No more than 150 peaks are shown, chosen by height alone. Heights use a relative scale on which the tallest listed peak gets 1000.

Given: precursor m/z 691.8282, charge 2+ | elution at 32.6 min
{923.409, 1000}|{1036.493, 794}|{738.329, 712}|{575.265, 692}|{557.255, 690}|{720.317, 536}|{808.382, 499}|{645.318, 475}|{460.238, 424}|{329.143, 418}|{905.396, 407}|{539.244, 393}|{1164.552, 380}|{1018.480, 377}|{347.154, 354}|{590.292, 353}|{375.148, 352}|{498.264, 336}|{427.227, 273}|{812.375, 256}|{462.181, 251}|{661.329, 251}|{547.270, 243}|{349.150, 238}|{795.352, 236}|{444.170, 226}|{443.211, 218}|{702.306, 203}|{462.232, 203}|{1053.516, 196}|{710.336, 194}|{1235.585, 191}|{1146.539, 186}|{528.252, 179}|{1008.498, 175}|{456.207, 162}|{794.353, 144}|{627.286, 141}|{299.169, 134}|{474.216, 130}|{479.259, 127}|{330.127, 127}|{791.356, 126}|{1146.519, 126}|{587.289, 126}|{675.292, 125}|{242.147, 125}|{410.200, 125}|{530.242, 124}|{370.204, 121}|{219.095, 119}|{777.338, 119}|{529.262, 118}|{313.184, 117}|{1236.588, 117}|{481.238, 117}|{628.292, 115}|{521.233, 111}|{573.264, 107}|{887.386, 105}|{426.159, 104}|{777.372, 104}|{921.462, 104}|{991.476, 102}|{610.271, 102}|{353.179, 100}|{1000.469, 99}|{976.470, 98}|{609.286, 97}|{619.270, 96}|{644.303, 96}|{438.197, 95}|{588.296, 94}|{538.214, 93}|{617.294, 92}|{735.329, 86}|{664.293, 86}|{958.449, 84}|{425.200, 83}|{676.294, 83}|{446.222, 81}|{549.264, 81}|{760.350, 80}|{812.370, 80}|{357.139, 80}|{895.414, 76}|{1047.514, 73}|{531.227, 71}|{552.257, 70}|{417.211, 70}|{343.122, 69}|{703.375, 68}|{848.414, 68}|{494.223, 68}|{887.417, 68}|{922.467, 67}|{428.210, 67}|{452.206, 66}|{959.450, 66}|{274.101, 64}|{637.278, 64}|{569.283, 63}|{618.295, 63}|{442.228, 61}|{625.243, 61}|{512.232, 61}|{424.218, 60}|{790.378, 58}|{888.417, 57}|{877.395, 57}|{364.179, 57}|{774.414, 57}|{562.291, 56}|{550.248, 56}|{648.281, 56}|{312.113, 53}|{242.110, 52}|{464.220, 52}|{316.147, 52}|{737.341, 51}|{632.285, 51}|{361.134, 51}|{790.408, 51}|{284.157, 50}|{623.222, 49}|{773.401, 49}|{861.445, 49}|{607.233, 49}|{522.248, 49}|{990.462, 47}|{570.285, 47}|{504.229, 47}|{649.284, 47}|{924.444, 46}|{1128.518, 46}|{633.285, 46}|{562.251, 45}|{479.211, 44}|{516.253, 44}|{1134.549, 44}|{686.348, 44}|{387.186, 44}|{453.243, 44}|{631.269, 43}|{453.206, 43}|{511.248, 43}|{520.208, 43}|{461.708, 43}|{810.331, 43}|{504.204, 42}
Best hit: TSADSLYGQLQAE (0.99)
Molecular formula: C58H91N15O24 | Monoisotopic mass: 1381.6361 Da | Precursor error: +4.1 ppm | Intensity explained: 58% | Source protein: Vitamin B12 receptor (CCNA_01826, A0A0H3C7I0) | Residues: 371-383 | Organism: Caulobacter vibrioides | Observed mass: 1381.642 Da | Peptide ends: one end was not made by the enzyme | Stretches of unproven order: T1-D4
Peak labels: 219.095 is y2, 242.110 is b3-H2O, 242.147 is QL internal, 274.101 is SAD internal, 299.169 is GQL internal, 313.184 is LQA internal, 316.147 is DSL internal, 329.143 is y3-H2O, 330.127 is y3-NH3, 347.154 is y3, 349.150 is YGQ internal, 357.139 is b4-H2O, 361.134 is SADS internal, 370.204 is QLQ internal, 375.148 is b4, 387.186 is ADSL internal, 427.227 is GQLQ internal, 442.228 is y4-H2O, 443.211 is y4-NH3, 444.170 is b5-H2O, 460.238 is y4, 462.181 is b5, 462.232 is LYGQ internal, 479.211 is DSLY internal, 547.270 is a6, 557.255 is b6-H2O, 575.265 is b6, 645.318 is y6, 710.336 is a7, 720.317 is b7-H2O, 738.329 is b7, 777.338 is b8-H2O, 790.378 is y7-H2O, 791.356 is y7-NH3, 795.352 is b8, 808.382 is y7, 895.414 is a9, 905.396 is b9-H2O, 921.462 is y8, 922.467 is y8 iso1, 923.409 is b9, 991.476 is y9-NH3, 1008.498 is y9, 1018.480 is b10-H2O, 1036.493 is b10, 1146.539 is b11-H2O, 1164.552 is b11, 1235.585 is b12, 1236.588 is b12 iso1

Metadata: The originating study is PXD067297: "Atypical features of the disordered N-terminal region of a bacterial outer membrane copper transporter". The sample was obtained from Caulobacter vibrioides NA1000. Recorded for this sample: strain: NA1000; medium: PYE. The proteins had been digested by trypsin. The spectra were recorded on timsTOF Pro.